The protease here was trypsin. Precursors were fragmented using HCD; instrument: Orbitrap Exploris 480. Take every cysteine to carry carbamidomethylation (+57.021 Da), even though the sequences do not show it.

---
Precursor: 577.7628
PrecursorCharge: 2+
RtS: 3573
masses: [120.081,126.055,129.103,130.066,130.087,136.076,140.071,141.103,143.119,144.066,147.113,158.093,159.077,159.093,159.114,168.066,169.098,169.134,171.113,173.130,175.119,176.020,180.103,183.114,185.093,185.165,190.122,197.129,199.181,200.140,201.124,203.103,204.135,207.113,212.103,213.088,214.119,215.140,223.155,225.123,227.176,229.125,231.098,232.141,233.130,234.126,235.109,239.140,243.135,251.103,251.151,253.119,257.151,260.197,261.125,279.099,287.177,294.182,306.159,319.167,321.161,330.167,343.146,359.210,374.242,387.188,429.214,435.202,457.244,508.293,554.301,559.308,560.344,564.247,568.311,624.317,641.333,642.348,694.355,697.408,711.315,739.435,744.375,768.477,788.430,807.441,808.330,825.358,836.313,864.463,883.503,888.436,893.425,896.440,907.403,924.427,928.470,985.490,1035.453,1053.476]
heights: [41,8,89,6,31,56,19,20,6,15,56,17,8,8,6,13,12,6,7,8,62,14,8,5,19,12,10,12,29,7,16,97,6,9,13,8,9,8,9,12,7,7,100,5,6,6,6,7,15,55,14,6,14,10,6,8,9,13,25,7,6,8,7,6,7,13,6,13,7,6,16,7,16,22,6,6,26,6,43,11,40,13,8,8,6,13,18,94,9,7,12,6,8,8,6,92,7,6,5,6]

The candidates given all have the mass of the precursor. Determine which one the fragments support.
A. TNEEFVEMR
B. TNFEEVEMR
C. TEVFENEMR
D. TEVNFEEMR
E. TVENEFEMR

D, sequence TEVNFEEMR. Compare the matched b and y ions: 4 for A, 4 for B, 8 for C, 10 for D and 8 for E.

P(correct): 0.99
Identified fragments:
175.119  y1
306.159  y2
435.202  y3
564.247  y4
711.315  y5
825.358  y6
924.427  y7
1053.476  y8
231.098  b2
330.167  b3
158.093  y1-17
808.330  y6-17
907.403  y7-17
1035.453  y8-18
213.088  b2-18
203.103  a2
120.081  immonium F